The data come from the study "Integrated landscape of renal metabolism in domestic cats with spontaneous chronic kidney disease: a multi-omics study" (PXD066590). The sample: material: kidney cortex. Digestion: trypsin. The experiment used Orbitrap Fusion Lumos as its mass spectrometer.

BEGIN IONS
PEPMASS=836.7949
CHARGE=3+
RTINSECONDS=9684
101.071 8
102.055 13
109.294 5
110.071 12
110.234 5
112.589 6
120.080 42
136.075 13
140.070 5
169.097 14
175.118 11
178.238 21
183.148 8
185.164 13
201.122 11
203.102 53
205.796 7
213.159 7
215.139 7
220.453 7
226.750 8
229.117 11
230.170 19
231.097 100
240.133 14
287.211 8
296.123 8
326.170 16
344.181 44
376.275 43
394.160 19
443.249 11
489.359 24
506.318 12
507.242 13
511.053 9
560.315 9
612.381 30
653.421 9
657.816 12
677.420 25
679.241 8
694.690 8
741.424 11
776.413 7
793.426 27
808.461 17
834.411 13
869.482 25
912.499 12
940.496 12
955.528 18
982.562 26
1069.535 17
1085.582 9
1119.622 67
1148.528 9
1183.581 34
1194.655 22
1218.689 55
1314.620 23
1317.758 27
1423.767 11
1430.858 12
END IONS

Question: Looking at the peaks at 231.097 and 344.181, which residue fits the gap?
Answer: The two peaks differ by 113.084; this matches leucine or isoleucine (L/I), residue mass 113.084.

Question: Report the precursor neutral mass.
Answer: Take the m/z, subtract 1.00728, multiply what remains by 3, and you get 2507.363 Da.

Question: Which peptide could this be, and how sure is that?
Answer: TELVELTEYLVVHLQEPLVAGR (99%)

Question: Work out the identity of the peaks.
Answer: 101.071 immonium Q; 102.055 immonium E; 110.071 immonium H; 136.075 immonium Y; 175.118 y1; 185.164 internal LV-CO; 201.122 internal VE-CO; 203.102 a2; 213.159 internal LV; 215.139 internal LT; 229.117 internal VE; 231.097 b2; 326.170 b3-H2O; 344.181 b3; 394.160 internal TEY; 443.249 b4; 507.242 internal LTEY; 560.315 y10^2+; 612.381 y6; 741.424 y7; 869.482 y8; 912.499 y16^2+; 982.562 y9; 1119.622 y10; 1218.689 y11; 1317.758 y12

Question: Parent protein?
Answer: Aminopeptidase N (ANPEP, P79171), residues 152 to 173.

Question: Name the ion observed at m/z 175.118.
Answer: What appears at m/z 175.118 is y1, namely the last residue (R), charge 1+.

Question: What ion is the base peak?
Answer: Peak m/z 231.097 -> b2: the first 2 residues (TE), charge 1+.

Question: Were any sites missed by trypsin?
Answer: There are none.